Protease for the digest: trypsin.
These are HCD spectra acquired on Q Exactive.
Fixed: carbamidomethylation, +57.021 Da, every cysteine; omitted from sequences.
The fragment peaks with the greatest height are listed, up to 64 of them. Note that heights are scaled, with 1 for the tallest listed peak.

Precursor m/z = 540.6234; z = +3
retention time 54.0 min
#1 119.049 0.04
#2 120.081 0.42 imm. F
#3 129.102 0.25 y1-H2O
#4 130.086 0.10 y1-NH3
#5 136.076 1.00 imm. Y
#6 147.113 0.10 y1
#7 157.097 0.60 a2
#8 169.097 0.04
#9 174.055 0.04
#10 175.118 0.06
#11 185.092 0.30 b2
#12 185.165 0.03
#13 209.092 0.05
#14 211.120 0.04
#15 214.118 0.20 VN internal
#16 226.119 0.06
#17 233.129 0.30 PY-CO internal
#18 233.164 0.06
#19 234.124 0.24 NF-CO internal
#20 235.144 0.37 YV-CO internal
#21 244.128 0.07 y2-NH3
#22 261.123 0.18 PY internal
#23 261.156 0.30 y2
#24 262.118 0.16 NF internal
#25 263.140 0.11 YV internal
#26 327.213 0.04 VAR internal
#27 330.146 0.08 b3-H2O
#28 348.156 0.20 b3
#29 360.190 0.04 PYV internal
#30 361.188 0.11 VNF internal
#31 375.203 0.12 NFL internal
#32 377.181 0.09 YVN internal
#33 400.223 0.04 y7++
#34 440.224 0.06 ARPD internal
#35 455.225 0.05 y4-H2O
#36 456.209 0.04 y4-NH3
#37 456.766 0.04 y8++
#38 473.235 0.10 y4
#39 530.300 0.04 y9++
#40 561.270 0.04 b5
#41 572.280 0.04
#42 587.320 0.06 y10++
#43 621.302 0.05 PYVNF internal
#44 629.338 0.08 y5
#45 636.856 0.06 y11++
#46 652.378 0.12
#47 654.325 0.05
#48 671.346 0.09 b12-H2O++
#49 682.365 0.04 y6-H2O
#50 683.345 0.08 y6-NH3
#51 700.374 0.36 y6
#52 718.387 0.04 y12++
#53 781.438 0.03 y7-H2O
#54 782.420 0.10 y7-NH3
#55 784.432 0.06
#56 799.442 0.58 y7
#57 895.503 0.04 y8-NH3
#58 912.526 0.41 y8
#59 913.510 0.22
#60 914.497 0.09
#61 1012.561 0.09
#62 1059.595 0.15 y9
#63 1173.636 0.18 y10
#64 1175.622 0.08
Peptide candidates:
1. SPYVNFLVARPDNK - 99%
Error: +1.0 ppm
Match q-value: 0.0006
Measured neutral mass: 1618.848 Da
Specificity: one end was not made by the enzyme
Residues the ladder does not order: S1-P2, P11-D12